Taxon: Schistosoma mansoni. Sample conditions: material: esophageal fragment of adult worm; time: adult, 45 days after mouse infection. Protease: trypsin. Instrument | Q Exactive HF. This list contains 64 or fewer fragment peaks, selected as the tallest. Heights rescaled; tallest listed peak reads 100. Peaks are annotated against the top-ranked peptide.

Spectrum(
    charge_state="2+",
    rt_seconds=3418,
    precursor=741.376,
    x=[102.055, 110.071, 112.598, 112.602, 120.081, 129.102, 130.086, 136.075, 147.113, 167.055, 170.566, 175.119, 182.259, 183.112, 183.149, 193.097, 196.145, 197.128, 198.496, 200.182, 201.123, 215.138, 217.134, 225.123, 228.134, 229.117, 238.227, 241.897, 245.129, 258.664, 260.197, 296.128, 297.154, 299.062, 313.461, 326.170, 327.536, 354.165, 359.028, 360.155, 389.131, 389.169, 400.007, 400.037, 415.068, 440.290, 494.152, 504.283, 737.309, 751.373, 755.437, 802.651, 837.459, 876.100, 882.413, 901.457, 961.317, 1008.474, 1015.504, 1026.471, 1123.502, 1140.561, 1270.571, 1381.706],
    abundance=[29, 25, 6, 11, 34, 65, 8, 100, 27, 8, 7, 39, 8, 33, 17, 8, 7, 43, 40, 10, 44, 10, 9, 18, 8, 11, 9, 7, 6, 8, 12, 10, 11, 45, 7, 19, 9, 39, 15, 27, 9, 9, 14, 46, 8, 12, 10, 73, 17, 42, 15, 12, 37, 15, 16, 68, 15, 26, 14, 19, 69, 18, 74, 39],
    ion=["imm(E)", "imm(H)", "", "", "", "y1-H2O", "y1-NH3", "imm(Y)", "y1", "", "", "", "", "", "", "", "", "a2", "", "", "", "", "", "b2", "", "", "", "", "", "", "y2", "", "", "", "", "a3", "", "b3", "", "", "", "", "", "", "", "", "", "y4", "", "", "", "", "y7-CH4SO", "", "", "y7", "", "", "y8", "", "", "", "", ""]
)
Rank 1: (pyro)-QLELNPYHPM(ox)IK
Match probability: 0.99
Competing matches: none close
Modifications: cyclisation to pyroglutamate on the N-terminus and oxidation on M10 | Elemental formula: C68H104N16O19S | Monoisotopic mass: 1480.7384 Da | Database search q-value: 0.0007 | Observed mass: 1480.737 Da